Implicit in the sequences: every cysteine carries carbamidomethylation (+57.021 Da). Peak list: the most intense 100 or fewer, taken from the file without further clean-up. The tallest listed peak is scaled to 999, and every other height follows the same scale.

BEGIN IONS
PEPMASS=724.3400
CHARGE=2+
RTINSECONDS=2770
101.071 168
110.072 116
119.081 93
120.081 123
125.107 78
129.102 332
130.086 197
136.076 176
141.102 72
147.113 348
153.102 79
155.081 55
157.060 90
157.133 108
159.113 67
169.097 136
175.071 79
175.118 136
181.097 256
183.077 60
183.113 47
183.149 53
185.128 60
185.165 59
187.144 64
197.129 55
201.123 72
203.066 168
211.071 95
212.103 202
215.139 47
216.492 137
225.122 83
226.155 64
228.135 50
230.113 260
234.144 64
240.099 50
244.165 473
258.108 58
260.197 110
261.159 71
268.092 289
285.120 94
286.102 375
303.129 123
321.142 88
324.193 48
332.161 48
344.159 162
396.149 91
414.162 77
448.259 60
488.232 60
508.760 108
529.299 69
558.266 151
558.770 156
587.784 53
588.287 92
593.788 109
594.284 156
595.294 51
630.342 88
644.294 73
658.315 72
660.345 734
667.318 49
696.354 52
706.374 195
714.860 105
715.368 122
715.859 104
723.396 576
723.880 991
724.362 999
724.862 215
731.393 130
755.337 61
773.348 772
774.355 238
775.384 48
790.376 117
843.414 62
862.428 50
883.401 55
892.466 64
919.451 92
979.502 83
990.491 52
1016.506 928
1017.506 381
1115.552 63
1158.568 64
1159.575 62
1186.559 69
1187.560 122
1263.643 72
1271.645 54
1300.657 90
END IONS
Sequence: DSTQPGMTTGLDPK, probability 99%
Mods: none; Precursor error: -0.4 ppm; Explained intensity: 27%; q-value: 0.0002; Protein: LIM domain-containing protein 1 (Limd1, Q9QXD8); Precursor neutral mass: 1446.665 Da
Interpreted peaks: 101.07 is Q immonium, 129.10 is y1-H2O, 130.09 is y1-NH3, 147.11 is y1, 175.07 is a2, 203.07 is b2, 226.16 is y2-H2O, 244.17 is y2, 286.10 is b3-H2O, 414.16 is b4-H2O, 508.76 is y10++, 529.30 is y5, 630.34 is y6, 658.32 is y13-NH3++, 731.39 is y7, 862.43 is y8, 919.45 is y9, 1016.51 is y10, 1017.51 is y10 13C
Probably co-isolated: AIGGGLSSVGGGSSTIK [z=2] - 185.13 is b2, 260.20 is y2, 706.37 is y8, 892.47 is y10, 979.50 is y11, 1263.64 is y15

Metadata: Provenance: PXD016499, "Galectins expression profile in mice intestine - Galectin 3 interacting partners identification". The biological material was derived from Mus musculus. Sample details: strain: C57BL/6; material: jejunum enterocytes. Digested with trypsin. Fragmentation mode: HCD.